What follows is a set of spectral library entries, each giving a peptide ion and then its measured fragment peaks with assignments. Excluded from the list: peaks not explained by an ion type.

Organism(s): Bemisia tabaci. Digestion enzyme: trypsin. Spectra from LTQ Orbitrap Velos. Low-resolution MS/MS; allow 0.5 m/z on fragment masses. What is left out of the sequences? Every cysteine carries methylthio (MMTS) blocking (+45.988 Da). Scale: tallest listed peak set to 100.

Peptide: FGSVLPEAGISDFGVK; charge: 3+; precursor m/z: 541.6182
411.96 17 y8^2
429.92 17 b9^2
447.47 21 y9^2
486.34 38 b10^2
504.29 28 b5
511.90 18 y10^2
529.72 69 b11^2
560.38 54 y11^2
565.23 37 y5
652.32 100 y6
730.19 33 b7 or b15-18^2
739.01 25 b15^2
765.39 17 y7
822.39 33 y8
858.37 43 b9
Chance of being right: 99%